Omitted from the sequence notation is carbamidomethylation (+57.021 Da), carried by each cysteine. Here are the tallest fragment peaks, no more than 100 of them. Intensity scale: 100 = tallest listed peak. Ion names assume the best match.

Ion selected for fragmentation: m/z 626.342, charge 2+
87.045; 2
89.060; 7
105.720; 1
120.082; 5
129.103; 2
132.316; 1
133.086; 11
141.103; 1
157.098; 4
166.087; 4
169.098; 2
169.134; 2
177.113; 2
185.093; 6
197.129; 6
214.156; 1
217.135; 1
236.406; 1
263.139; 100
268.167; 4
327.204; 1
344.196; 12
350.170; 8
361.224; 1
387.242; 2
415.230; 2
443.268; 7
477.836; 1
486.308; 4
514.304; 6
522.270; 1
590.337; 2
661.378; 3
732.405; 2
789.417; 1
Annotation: 166.09 -> y1 +F, 263.14 -> y2 +P, 350.17 -> y3 +S, 169.10 -> b2 +AP, 268.17 -> b3 +V, 415.23 -> b4 +F, 514.30 -> b5 +V, 661.38 -> b6 +F, 732.41 -> b7 +A, 789.42 -> b8 +G, 141.10 -> a2, 387.24 -> a4, 486.31 -> a5, 157.10 -> internal-SP-CO, 169.13 -> internal-PV-CO, 185.09 -> internal-SP, 197.13 -> internal-PV, 344.20 -> internal-PVF, 443.27 -> internal-PVFV, 590.34 -> internal-PVFVF, 120.08 -> immonium F
Best candidate: APVFVFAGLSPF (confidence 99%)
Species: Verticillium dahliae
Measured neutral mass: 1250.669 Da
Residues the ladder does not order: A1-P2

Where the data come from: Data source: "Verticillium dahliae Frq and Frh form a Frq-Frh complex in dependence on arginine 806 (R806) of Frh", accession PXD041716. The sample originates from Verticillium dahliae JR2. Recorded for this sample: strain: JR2; material: mycelium; medium: simulated xylem medium; time: 2 days; extract: GFP pull-down eluate. The enzyme used for digestion was trypsin. Measured on Q Exactive HF. Charge deconvolution was applied to those fragments whose charge was readable.